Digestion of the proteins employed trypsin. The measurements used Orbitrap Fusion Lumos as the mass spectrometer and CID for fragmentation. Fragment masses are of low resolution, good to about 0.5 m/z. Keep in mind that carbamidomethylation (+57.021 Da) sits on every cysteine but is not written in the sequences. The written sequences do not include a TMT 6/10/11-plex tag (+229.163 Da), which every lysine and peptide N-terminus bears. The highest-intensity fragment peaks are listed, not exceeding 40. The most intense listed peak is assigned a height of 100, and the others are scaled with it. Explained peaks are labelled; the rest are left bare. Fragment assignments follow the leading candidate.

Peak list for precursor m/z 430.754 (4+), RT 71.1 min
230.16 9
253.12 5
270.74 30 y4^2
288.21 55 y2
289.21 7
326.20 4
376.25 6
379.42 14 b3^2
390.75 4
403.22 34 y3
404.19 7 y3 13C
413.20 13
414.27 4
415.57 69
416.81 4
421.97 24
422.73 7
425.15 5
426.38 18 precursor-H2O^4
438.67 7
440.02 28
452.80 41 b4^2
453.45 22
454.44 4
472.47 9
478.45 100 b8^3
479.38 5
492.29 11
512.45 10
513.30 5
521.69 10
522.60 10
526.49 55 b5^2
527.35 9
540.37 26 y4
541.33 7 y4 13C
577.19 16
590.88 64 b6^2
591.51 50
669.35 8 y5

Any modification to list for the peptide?
No, none.

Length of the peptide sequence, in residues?
Length: 10 residues.

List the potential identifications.
- KGLFFEHDLR [0.99]